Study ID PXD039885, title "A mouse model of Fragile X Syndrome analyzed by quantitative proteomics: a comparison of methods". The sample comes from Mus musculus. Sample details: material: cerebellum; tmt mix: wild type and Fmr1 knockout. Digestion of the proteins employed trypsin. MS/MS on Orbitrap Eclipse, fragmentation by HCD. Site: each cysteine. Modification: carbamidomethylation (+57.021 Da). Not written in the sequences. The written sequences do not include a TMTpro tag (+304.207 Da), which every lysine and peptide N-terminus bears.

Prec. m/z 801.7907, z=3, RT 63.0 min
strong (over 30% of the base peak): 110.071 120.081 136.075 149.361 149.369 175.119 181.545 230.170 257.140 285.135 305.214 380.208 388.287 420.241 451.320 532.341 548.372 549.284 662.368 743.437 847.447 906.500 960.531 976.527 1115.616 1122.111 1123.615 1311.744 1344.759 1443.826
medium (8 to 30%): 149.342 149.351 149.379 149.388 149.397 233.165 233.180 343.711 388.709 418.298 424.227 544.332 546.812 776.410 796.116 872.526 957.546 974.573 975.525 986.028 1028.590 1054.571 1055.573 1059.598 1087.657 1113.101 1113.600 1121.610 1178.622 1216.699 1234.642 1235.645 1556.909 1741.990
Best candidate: DEINALVQELGFYRK
Certainty: 99%
Mods: only the fixed ones; Protein: Selenoprotein M (Selenom, Q8VHC3); Neutral mass: 2402.350 Da
Annotation: 120.081 (imm F), 136.075 (imm Y), 305.214 (intact tag), 420.241 (b1), 451.320 (y1), 544.332 (y6²⁺), 549.284 (b2), 662.368 (b3), 776.410 (b4), 796.116 (parent-NH3³⁺), 847.447 (b5), 957.546 (y5-NH3), 960.531 (b6), 974.573 (y5), 1059.598 (b7), 1087.657 (y6), 1216.699 (y7), 1344.759 (y8), 1443.826 (y9), 1556.909 (y10), 1741.990 (y12)
Probably mixed in: LNPGGYFIGTTPNSFELIR (3+), giving 175.119 (y1), 532.341 (b2), 743.437 (b5), 906.500 (b6), 975.525 (y8), 1234.642 (y11)